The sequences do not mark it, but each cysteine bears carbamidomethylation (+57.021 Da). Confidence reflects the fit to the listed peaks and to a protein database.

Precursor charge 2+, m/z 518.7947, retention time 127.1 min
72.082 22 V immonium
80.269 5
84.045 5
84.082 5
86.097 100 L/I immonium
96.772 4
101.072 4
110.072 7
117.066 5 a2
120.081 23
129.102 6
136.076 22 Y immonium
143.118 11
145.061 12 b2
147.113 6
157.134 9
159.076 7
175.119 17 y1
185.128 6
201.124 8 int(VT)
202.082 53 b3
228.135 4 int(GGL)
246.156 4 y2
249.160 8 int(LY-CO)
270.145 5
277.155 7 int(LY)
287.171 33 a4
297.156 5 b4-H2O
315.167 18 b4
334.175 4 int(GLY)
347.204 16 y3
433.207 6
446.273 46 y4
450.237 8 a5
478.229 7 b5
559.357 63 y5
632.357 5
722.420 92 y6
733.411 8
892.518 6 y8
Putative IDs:
- SGGLYIVTAR: confident, 99%
Modified residues: none | Chemical formula: C46H77N13O14 | Calculated monoisotopic mass: 1035.5713 Da | Explained intensity: 82% | Cleavages seen: 8 of 9 | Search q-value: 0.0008 | Observed mass: 1035.575 Da | Order not fixed by the main ion series: S1-G2

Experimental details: Proteolytic enzyme: trypsin. Data were collected with HCD fragmentation on Q Exactive.